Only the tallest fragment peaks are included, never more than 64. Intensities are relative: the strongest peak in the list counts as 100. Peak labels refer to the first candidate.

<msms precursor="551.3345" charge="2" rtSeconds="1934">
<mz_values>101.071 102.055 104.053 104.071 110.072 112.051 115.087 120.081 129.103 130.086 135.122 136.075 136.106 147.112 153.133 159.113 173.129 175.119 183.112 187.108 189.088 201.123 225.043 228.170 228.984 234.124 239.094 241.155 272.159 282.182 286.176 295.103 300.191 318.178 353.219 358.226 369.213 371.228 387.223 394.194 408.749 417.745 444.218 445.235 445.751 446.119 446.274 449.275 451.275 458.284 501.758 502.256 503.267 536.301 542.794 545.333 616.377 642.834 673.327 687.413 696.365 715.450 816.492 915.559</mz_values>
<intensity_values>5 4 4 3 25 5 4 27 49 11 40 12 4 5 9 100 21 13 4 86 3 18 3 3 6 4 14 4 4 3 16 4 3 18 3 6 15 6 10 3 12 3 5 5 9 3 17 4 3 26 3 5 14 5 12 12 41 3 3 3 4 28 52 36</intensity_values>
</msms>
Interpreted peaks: 147.112 [y1], 318.178 [y3], 446.274 [y4], 545.333 [y5], 616.377 [y6], 715.450 [y7], 358.226 [y7++], 816.492 [y8], 408.749 [y8++], 915.559 [y9], 458.284 [y9++], 187.108 [b2], 286.176 [b3], 387.223 [b4], 129.103 [y1-H2O], 130.086 [y1-NH3], 449.275 [y9-H2O++], 369.213 [b4-H2O], 159.113 [a2], 173.129 [int(VT-CO)], 183.112 [int(VT-H2O)], 201.123 [int(VT)], 228.170 [int(VK)], 272.159 [int(TVA)], 282.182 [int(VVT-H2O)], 300.191 [int(VVT)], 371.228 [int(VTVA)]
Assignment: SVVTVAVKGNK
P(correct): 99%
Molecular formula: C48H88N14O15; Error: -0.8 ppm; Explained intensity: 68%; Cleavages seen: 8 of 10; Protein match: Zinc finger protein 638 (ZNF638, Q14966); Location: 818-828; Stretches of unproven order: S1-V2, G9-N10

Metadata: This one is from Homo sapiens. Protease for the digest: trypsin. The spectra were recorded with HCD fragmentation.